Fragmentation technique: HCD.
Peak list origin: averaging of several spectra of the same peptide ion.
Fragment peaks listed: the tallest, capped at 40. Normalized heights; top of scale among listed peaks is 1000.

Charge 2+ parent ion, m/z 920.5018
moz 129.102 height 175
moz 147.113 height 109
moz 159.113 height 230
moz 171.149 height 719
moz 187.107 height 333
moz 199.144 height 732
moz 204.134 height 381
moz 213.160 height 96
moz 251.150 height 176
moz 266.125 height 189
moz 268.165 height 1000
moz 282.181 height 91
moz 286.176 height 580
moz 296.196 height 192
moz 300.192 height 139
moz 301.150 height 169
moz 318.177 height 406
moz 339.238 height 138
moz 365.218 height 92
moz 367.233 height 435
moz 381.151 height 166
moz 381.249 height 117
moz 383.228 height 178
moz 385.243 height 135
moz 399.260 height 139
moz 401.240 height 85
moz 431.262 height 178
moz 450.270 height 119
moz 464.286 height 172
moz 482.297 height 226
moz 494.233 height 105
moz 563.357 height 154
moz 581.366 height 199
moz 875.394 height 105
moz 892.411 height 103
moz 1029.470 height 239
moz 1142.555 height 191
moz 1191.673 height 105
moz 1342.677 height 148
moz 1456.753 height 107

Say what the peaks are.
- 129.102: y1-H2O
- 147.113: y1
- 171.149: a2
- 187.107: y2-NH3
- 199.144: b2
- 204.134: y2
- 213.160: int(VL)
- 268.165: b3-H2O
- 282.181: int(SVL-H2O)
- 286.176: b3
- 300.192: int(SVL)
- 301.150: y3-NH3
- 318.177: y3
- 367.233: b4-H2O
- 385.243: b4
- 399.260: int(VSVL)
- 401.240: int(SVLT)
- 431.262: y4
- 581.366: b6-H2O
- 1029.470: y8
- 1142.555: y9
- 1342.677: y11

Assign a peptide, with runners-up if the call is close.
VVSVLTVLH(ox)QDW(ox)LNGK (confident)

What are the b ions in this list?
b2, b3 and b4.